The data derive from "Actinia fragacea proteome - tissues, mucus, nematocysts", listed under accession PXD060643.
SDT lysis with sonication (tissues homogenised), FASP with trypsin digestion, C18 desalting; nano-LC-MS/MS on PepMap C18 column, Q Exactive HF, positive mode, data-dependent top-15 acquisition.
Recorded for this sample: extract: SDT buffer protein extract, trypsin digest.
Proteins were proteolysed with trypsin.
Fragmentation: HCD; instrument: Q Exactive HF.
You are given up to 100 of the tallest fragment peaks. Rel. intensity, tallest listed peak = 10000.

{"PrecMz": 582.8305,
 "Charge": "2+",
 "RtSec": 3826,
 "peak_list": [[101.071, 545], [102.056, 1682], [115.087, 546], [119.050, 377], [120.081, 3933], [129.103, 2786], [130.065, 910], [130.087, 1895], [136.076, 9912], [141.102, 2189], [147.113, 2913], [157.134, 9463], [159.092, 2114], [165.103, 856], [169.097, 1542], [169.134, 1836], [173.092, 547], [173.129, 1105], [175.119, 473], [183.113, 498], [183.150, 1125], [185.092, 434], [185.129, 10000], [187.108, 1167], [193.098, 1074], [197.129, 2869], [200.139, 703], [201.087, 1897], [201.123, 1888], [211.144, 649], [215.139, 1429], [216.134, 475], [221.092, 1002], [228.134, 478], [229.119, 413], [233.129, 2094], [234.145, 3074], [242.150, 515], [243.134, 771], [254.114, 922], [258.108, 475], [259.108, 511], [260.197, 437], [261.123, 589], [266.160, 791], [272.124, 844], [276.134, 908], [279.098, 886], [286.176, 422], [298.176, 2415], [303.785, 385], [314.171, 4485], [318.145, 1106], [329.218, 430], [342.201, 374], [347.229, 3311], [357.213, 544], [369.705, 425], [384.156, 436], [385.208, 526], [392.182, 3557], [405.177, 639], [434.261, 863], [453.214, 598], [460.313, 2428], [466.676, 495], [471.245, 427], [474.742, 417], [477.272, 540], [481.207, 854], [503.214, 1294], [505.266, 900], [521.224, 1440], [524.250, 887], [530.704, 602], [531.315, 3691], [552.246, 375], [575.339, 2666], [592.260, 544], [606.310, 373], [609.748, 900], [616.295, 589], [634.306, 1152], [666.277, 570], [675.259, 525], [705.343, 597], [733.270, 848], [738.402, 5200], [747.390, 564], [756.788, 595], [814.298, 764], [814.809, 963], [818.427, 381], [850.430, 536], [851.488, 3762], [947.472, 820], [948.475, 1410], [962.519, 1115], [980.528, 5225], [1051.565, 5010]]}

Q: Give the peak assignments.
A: 147.11 = y1 | 234.15 = y2 | 347.23 = y3 | 460.31 = y4 | 575.34 = y5 | 738.40 = y6 | 369.71 = y6(2+) | 851.49 = y7 | 980.53 = y8 | 1051.57 = y9 | 185.13 = b2 | 314.17 = b3 | 705.34 = b6 | 818.43 = b7 | 129.10 = y1-H2O | 130.09 = y1-NH3 | 216.13 = y2-H2O | 329.22 = y3-H2O | 962.52 = y8-H2O | 157.13 = a2 | 286.18 = a3 | 173.09 = internal AE-CO | 173.13 = internal LS-CO | 183.11 = internal LS-H2O | 201.09 = internal AE | 201.12 = internal LS | 215.14 = internal EL-CO | 229.12 = internal DL | 243.13 = internal EL | 279.10 = internal YD | 342.20 = internal DLL | 392.18 = internal LYD | 505.27 = internal LYDL | 521.22 = internal ELYD | 102.06 = E immonium | 136.08 = Y immonium

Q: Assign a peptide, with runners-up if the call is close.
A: IAELYDLLSK
Posterior probability: 0.99

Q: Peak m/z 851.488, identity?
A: m/z 851.488, ion y7, the last 7 residues (LYDLLSK), charge 1+.

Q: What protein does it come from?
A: Dynactin subunit 2-B-like (LOC116301145, A0A6P8IH23, Actinia tenebrosa), residues 308 to 317.

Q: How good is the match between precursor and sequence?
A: With a calculated m/z of 582.8292, the error comes to +2.3 ppm.